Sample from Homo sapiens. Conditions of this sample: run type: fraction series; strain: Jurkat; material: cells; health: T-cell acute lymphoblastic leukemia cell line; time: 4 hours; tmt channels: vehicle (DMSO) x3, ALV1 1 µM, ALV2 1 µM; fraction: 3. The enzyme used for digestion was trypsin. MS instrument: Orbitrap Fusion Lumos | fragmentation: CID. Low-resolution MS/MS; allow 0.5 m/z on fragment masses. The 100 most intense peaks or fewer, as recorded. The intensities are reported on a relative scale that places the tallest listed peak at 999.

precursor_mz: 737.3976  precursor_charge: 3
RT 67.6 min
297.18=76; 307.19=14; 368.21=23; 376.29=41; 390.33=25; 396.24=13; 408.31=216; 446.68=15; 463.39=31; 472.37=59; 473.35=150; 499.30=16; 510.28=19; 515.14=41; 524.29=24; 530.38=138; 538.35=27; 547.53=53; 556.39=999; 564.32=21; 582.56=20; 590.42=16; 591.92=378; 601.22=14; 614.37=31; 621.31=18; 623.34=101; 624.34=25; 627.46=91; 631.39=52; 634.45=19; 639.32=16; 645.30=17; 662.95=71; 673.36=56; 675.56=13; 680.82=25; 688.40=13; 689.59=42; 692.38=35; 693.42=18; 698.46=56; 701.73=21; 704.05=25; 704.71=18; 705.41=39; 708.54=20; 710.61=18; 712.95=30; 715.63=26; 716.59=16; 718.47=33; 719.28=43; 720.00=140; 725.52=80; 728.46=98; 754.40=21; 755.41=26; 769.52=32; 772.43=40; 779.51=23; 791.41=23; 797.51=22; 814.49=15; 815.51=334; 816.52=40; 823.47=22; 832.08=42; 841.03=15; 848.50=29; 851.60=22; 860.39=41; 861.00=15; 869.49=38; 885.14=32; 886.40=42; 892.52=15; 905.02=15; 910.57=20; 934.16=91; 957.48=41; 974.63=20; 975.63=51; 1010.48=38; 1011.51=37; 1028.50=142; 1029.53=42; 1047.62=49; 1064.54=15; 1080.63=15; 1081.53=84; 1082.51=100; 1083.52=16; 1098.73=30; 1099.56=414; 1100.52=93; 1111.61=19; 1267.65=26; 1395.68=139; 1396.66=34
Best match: WTNLGTVNAAAPAQPSTGPK(+229.16) [0.99]
Modifications: a TMT 6/10/11-plex tag on K20
Molecular formula: C95[13C]4H157N26[15N]O30
Theoretical neutral mass: 2209.1694 Da
Backbone bonds with an ion: 14 of 19
Protein match: Amyloid beta A4 precursor protein-binding family B member 1-interacting protein (APBB1IP, Q7Z5R6)
Protein positions: 440-459
Observed mass: 2209.171 Da
Matched peaks: 376.29 -> y1; 473.35 -> y2; 530.38 -> y3; 631.39 -> y4; 718.47 -> y5; 815.51 -> y6; 408.31 -> y6(2+); 472.37 -> y7(2+); 556.39 -> y9(2+); 591.92 -> y10(2+); 627.46 -> y11(2+); 662.95 -> y12(2+); 720.00 -> y13(2+); 769.52 -> y14(2+); 848.50 -> y16(2+); 673.36 -> b6; 772.43 -> b7; 886.40 -> b8; 957.48 -> b9; 1028.50 -> b10; 1099.56 -> b11; 1267.65 -> b13; 1395.68 -> b14; 698.46 -> b14(2+); 614.37 -> y4-NH3; 797.51 -> y6-H2O; 754.40 -> b7-H2O; 755.41 -> b7-NH3; 1010.48 -> b10-H2O; 1081.53 -> b11-H2O; 1082.51 -> b11-NH3; 816.52 -> y6 isotope; 1029.53 -> b10 isotope; 1083.52 -> b11-NH3 isotope; 1100.52 -> b11 isotope; 1396.66 -> b14 isotope